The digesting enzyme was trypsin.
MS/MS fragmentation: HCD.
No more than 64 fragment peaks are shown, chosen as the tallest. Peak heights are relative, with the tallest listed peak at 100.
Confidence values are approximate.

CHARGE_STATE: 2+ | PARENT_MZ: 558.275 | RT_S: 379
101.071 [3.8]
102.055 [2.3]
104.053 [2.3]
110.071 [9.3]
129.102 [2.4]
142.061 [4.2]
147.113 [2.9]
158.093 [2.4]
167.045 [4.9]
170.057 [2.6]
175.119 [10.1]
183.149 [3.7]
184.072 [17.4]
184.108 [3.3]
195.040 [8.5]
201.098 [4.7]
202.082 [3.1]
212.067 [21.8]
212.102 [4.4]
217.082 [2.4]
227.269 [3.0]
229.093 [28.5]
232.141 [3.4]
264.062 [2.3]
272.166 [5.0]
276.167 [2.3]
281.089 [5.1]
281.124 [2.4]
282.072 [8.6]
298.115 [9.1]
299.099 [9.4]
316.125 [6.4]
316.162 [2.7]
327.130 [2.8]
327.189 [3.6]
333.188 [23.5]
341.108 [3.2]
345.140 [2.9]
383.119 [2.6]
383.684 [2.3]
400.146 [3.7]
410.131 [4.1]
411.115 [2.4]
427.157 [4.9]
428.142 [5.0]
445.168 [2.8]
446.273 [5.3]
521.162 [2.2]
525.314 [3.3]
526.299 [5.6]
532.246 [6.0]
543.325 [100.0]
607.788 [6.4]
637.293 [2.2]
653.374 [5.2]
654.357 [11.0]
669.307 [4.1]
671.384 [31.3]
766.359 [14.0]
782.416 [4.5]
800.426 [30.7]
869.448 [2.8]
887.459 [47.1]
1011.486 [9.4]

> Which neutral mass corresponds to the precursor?
It is 1114.535 Da, since (m/z − 1.00728) × 2 gives that value.

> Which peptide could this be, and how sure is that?
* NNSEQPIGTR [near certain]

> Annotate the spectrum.
mz,ion
101.071,imm(Q)
102.055,imm(E)
158.093,y1-NH3
175.119,y1
184.072,internal NS-H2O
201.098,a2
202.082,internal NS
212.067,b2-NH3
217.082,internal SE
229.093,b2
272.166,y5^2
276.167,y2
298.115,b3-H2O
299.099,b3-NH3
316.125,b3
316.162,y3-NH3
327.130,internal SEQ-H2O
327.189,y6-H2O^2
333.188,y3
345.140,internal SEQ
427.157,b4-H2O
428.142,b4-NH3
445.168,b4
446.273,y4
525.314,y5-H2O
526.299,y5-NH3
543.325,y5
653.374,y6-H2O
654.357,y6-NH3
671.384,y6
782.416,y7-H2O
800.426,y7
869.448,y8-H2O
887.459,y8

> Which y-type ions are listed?
y1, y2, y3, y4, y5, y6, y7 and y8.

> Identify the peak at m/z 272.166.
The annotation at m/z 272.166 is y5^2, which stands for the last 5 residues (PIGTR), charge 2+.

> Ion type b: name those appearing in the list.
b2, b3 and b4.